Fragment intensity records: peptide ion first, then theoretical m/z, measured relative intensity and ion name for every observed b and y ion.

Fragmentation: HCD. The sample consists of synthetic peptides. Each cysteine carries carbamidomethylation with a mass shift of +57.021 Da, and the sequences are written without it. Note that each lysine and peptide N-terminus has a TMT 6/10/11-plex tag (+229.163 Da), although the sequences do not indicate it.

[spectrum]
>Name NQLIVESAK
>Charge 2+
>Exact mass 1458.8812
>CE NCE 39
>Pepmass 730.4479
#peak_mz, Height, label
344.213, 64, b1+
376.276, 24, y1+
447.313, 13, y2+
472.272, 100, b2+
534.345, 20, y3+
585.356, 62, b3+
663.387, 13, y4+
698.440, 31, b4+
762.456, 14, y5+
797.508, 10, b5+
875.540, 6, y6+
926.551, 7, b6+
988.624, 2, y7+
1013.583, 2, b7+

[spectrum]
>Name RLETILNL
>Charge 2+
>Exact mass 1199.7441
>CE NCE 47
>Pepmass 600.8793
#peak_mz, Height, label
132.102, 18, y1+
246.145, 17, y2+
365.226, 100, b4++
386.271, 42, b1+
421.768, 43, b5++
478.311, 17, b6++
499.355, 6, b2+
535.332, 6, b7++
628.398, 45, b3+
729.446, 62, b4+
842.530, 33, b5+
955.614, 7, b6+
1069.657, 4, b7+

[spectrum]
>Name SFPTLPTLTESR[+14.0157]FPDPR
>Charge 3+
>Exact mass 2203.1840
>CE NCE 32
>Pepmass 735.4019
#peak_mz, Height, label
175.119, 6, y1+
272.172, 100, y2+
317.202, 5, b1+
464.271, 9, b2+
662.371, 2, b4+
775.455, 5, b5+
967.017, 46, b15++

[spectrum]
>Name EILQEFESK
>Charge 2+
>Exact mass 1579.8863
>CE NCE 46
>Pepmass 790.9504
#peak_mz, Height, label
359.213, 100, b1+
376.276, 10, y1+
463.308, 16, y2+
472.297, 41, b2+
585.381, 19, b3+
592.350, 6, y3+
713.440, 12, b4+
739.419, 5, y4+
842.482, 7, b5+
868.461, 2, y5+
996.520, 1, y6+

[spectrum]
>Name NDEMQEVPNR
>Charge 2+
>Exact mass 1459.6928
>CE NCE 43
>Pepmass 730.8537
#peak_mz, Height, label
175.119, 86, y1+
344.213, 32, b1+
386.215, 72, y3+
459.240, 92, b2+
485.283, 68, y4+
588.283, 100, b3+
614.326, 13, y5+
719.323, 61, b4+
847.382, 70, b5+
873.425, 21, y7+
976.424, 76, b6+
1002.467, 35, y8+
1075.493, 13, b7+
1117.494, 10, y9+
1286.588, 11, b9+

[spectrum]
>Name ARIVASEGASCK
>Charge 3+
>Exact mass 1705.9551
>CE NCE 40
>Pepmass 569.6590
#peak_mz, Height, label
229.158, 25, b2++
268.657, 14, y2++
285.700, 6, b3++
301.207, 6, b1+
312.173, 14, y3++
335.234, 6, b4++
370.753, 9, b5++
376.276, 100, y1+
414.269, 17, b6++
457.308, 7, b2+
478.790, 33, b7++
507.301, 53, b8++
536.306, 53, y2+
542.819, 17, b9++
586.335, 14, b10++
623.338, 76, y3+
666.351, 7, b11++
694.376, 20, y4+
751.397, 46, y5+
827.530, 6, b6+
880.440, 14, y6+
956.573, 17, b7+
967.472, 15, y7+
1013.594, 18, b8+
1038.509, 11, y8+
1084.631, 12, b9+
1171.663, 5, b10+

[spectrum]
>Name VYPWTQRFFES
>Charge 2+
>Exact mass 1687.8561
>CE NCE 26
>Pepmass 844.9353
#peak_mz, Height, label
235.092, 2, y2+
329.239, 63, b1+
492.302, 76, b2+
580.824, 20, b7++
589.355, 2, b3+
654.359, 8, b8++
680.820, 11, y10++
685.330, 3, y5+
727.893, 14, b9++
775.434, 12, b4+
792.414, 100, b10++
813.389, 4, y6+
876.482, 11, b5+
914.437, 9, y7+
1004.540, 6, b6+
1100.516, 6, y8+
1197.569, 93, y9+
1360.632, 74, y10+